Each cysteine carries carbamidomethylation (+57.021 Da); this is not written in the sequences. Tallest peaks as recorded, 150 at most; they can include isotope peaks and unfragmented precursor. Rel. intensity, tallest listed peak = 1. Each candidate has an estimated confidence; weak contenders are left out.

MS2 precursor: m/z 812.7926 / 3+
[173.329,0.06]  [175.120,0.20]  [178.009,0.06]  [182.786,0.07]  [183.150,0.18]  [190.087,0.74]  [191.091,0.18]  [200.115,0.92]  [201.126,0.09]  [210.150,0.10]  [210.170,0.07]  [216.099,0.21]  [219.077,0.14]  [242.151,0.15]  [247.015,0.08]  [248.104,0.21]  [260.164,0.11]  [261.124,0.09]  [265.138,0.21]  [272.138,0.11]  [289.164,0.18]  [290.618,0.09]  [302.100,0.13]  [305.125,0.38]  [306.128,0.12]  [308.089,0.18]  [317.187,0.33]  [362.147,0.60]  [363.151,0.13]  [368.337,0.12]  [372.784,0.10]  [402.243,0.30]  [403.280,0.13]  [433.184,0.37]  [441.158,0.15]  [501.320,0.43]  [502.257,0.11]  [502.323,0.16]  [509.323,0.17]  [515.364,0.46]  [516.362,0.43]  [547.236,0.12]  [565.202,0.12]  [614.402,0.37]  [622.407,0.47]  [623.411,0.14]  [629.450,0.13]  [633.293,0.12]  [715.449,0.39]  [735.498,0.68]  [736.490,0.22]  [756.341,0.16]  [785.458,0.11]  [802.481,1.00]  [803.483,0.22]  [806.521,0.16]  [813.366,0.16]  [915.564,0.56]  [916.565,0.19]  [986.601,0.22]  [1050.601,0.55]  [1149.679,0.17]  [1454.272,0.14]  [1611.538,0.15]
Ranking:
1) (carb)-RPLVIIAEDVDGEALSTLVLNR (75%)
Labelled peaks:
m/z 175.120: y1
m/z 289.164: y2
m/z 402.243: y3
m/z 501.320: y4
m/z 614.402: y5
m/z 715.449: y6
m/z 802.481: y7
m/z 915.564: y8
m/z 986.601: y9
m/z 200.115: b1
m/z 509.323: b4
m/z 622.407: b5
m/z 735.498: b6
m/z 806.521: b7
m/z 1050.601: b9
m/z 1149.679: b10
m/z 272.138: y2-NH3
m/z 785.458: y7-NH3
m/z 201.126: int LS
m/z 302.100: int DGE
m/z 502.323: y4 iso1
m/z 623.411: b5 iso1
m/z 803.483: y7 iso1
m/z 916.565: y8 iso1

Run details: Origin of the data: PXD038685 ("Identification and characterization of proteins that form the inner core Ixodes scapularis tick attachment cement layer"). The study covers Ixodes scapularis and Oryctolagus cuniculus. Sample conditions: extract: urea protein extract, trypsin digest. The enzyme used for digestion was trypsin. MS used: Q Exactive HF.